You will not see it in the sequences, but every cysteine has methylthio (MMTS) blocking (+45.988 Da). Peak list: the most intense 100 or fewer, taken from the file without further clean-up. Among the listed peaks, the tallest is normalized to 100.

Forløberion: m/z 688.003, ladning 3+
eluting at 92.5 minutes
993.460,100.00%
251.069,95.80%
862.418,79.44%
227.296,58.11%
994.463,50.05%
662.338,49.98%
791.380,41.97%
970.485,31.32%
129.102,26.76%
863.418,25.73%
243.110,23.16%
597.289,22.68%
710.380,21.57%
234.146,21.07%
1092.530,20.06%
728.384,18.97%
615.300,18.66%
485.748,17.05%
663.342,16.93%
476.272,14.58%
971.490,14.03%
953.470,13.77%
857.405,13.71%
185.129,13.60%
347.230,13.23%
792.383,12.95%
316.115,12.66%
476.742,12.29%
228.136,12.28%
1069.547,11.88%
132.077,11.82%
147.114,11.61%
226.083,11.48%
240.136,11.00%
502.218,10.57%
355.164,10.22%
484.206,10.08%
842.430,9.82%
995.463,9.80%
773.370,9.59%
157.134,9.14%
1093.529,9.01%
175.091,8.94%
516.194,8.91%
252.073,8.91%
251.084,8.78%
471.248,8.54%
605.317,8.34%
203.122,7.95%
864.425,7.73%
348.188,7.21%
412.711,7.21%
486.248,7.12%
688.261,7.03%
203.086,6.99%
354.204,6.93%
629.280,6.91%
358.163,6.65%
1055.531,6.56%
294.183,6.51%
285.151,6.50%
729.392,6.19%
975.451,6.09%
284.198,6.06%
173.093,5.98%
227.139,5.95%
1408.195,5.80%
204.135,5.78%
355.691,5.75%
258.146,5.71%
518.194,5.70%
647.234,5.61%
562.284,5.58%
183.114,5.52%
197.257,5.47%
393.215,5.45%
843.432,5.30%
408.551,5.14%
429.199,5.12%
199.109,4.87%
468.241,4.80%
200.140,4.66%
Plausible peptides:
- EKDEIINQVMAEGEELSK, probability 99%
Chemical formula: C86H144N22O34S
Calculated mass: 2060.9936 Da
Intensity explained: 71%
Precursor neutral mass: 2060.987 Da
Residues the ladder does not order: E1-K2, D3-E4
Interpreted peaks:
- 993.460: y9+
- 862.418: y8+
- 994.463: y9+ 13C
- 662.338: y6+
- 791.380: y7+
- 970.485: b8+
- 129.102: y1-H2O+
- 863.418: y8+ 13C
- 243.110: int. NQ
- 597.289: b5-H2O+
- 710.380: b6-H2O+
- 234.146: y2+
- 1092.530: y10+
- 728.384: b6+
- 615.300: b5+
- 485.748: b8++
- 663.342: y6+ 13C
- 476.272: y4+
- 971.490: b8+ 13C
- 953.470: b8-NH3+
- 347.230: y3+
- 792.383: y7+ 13C
- 316.115: int. EGE
- 476.742: b8-H2O++
- 228.136: int. IN
- 1069.547: b9+
- 147.114: y1+
- 240.136: b2-H2O+
- 502.218: b4+
- 355.164: b3-H2O+
- 484.206: b4-H2O+
- 842.430: b7+
- 995.463: y9+ 13C2
- 773.370: y7-H2O+
- 1093.529: y10+ 13C
- 175.091: int. MA-CO
- 471.248: int. DEII
- 605.317: y5+
- 864.425: y8+ 13C2
- 412.711: b7-H2O++
- 486.248: b8++ 13C
- 203.086: int. MA
- 358.163: int. DEI
- 729.392: b6+ 13C
- 975.451: y9-H2O+
- 355.691: b6-H2O++
- 258.146: b2+
- 843.432: b7+ 13C
- 429.199: int. GEEL
- 200.140: int. IN-CO

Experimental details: The biological source of the sample is Arabidopsis thaliana. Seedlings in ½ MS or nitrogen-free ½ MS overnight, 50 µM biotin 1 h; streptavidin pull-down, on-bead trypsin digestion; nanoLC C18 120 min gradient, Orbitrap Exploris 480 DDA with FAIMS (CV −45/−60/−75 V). Sample conditions: strain: Col-0; material: seedlings, 7-day-old; extract: streptavidin pull-down of biotinylated proteins, on-bead trypsin digest. Cleaved with trypsin. Run on Orbitrap Exploris 480, fragmented with HCD.